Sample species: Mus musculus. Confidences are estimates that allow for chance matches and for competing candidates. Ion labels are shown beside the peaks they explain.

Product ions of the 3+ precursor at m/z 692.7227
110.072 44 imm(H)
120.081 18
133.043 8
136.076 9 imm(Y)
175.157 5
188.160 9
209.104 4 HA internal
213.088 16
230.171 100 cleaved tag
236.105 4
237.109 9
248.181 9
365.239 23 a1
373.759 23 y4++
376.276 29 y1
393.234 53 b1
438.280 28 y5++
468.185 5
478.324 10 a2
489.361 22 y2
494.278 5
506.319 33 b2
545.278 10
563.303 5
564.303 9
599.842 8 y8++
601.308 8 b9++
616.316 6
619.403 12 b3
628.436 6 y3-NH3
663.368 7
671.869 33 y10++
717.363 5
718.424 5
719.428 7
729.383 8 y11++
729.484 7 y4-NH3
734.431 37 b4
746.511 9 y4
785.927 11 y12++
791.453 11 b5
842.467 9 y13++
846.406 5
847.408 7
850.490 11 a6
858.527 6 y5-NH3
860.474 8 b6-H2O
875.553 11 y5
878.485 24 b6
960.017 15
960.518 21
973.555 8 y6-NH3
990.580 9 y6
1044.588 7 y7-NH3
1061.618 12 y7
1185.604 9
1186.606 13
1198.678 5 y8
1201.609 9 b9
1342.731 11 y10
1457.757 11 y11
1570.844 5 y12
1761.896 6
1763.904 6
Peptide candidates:
* [+229.1629]-YIIN[+0.9840]GSHAN[+0.9840]ETRLK[+229.1629] [99%]
PTMs: a TMT 6/10/11-plex tag on the N-terminus, deamidation on N4, deamidation on N9 and a TMT 6/10/11-plex tag on K14
Intensity explained: 75%
Bonds covered: 12 of 13
Species: Mus musculus
Precursor neutral mass: 2075.146 Da